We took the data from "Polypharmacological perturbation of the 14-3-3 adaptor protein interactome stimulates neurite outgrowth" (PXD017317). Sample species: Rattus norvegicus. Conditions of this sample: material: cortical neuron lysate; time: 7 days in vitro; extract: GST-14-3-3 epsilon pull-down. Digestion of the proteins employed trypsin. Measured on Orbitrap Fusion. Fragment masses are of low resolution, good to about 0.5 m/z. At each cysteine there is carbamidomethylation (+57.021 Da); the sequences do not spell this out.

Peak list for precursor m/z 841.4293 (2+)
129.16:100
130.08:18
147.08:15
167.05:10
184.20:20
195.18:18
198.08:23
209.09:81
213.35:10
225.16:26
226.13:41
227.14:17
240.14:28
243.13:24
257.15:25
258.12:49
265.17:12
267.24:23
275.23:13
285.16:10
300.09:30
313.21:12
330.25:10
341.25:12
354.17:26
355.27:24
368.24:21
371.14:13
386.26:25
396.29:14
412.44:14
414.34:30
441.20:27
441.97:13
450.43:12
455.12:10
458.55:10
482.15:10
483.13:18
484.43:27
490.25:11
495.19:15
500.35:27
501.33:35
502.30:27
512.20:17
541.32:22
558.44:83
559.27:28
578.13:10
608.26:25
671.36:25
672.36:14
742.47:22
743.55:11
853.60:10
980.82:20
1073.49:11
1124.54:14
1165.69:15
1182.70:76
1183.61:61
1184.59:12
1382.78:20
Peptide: NKGAEPSQQALGPEQK
Confidence in the match: secure
Elemental formula: C70H116N22O26 | Calculated monoisotopic mass: 1680.8431 Da | Cleavages seen: 10 of 15 | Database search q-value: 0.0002 | Species: Rattus norvegicus | Residues the ladder does not order: N1-K2, P6-Q9, P13-E14
Peak labels:
129.16 y1-18
147.08 y1
225.16 b2-18
226.13 b2-17
243.13 b2
257.15 y2-18
258.12 y2-17
275.23 y2
300.09 b3
354.17 b4-17
371.14 b4
386.26 y3-18
482.15 b5-18
500.35 b5
501.33 y4
541.32 y5-17
558.44 y5
559.27 y5 13C
671.36 y6
672.36 y6 13C
742.47 y7
743.55 y7 13C
853.60 y8-17
1124.54 b11
1165.69 y11-17
1182.70 y11
1183.61 y11 13C
1382.78 y13